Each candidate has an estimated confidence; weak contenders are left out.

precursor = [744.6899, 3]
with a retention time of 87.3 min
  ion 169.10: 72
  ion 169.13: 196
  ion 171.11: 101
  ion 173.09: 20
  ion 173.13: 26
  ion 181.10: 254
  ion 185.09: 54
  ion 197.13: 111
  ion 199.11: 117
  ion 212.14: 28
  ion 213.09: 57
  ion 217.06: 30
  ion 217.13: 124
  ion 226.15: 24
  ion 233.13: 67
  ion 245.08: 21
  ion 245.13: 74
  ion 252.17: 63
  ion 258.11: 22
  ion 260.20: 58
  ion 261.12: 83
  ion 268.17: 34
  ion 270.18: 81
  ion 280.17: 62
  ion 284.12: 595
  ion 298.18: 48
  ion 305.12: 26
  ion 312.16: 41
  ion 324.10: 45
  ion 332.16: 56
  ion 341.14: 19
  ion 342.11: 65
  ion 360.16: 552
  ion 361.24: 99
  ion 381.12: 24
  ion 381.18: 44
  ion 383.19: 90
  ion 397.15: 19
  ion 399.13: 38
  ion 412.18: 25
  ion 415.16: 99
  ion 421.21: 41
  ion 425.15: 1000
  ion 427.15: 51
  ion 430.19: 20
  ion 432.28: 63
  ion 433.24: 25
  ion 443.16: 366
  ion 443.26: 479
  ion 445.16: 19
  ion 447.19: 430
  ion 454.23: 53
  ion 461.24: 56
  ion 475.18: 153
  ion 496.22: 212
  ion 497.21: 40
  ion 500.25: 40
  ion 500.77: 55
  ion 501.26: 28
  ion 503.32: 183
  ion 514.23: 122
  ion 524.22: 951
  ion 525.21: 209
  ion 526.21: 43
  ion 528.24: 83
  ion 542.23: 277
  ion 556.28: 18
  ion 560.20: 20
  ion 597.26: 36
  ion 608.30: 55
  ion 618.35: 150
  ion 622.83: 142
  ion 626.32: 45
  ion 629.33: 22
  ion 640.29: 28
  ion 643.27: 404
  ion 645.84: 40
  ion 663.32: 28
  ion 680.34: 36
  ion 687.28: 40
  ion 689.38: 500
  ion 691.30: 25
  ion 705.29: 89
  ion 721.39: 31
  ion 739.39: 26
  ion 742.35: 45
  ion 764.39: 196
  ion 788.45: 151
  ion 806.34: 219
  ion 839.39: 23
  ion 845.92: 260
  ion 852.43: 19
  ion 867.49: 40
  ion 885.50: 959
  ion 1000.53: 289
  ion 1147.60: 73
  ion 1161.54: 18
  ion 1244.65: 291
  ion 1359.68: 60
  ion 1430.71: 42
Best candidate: C(+39.99)TPTVYPADPFDPVADAATLK
Posterior probability: 0.70
Identified fragments: 169.10 = internal-PA; 169.13 = internal-PV-CO; 171.11 = internal-VA; 173.09 = internal-AT; 181.10 = internal-TP-H2O; 185.09 = internal-DP-CO; 197.13 = internal-PV; 199.11 = internal-TP; 213.09 = internal-DP; 217.06 = a2; 217.13 = internal-PF-CO; 233.13 = internal-YP-CO; 245.13 = internal-PF; 258.11 = internal-ADA; 260.20 = y2; 261.12 = internal-YP; 268.17 = internal-PVA; 280.17 = internal-PTV-H2O; 284.12 = internal-PAD; 298.18 = internal-PTV; 312.16 = internal-DPV; 324.10 = b3-H2O; 332.16 = internal-YPA; 342.11 = b3; 360.16 = internal-DPF; 361.24 = y3; 381.18 = internal-PADP; 383.19 = internal-DPVA; 415.16 = a4; 425.15 = b4-H2O; 432.28 = y4; 443.16 = b4; 443.26 = y9^2; 447.19 = internal-YPAD; 454.23 = internal-PVADA; 461.24 = internal-PTVY; 475.18 = internal-DPFD; 500.77 = y10^2; 503.32 = y5; 514.23 = a5; 524.22 = b5-H2O; 528.24 = internal-PADPF; 542.23 = b5; 618.35 = y6; 622.83 = y12^2; 629.33 = internal-PTVYPA; 643.27 = internal-PADPFD; 680.34 = y13^2; 687.28 = b6-H2O; 689.38 = y7; 705.29 = b6; 764.39 = y15^2; 788.45 = y8; 845.92 = y16^2; 867.49 = y9-H2O; 885.50 = y9; 1000.53 = y10; 1147.60 = y11; 1244.65 = y12; 1359.68 = y13; 1430.71 = y14

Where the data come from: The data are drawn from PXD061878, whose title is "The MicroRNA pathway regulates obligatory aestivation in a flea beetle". Taxon: Psylliodes chrysocephalus. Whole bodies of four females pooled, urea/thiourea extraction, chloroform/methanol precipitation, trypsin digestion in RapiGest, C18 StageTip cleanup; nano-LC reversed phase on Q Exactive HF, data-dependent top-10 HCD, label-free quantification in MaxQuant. Sample conditions: material: whole body, adult females (pool of 4). The proteins were cleaved with trypsin. Fragmentation by HCD.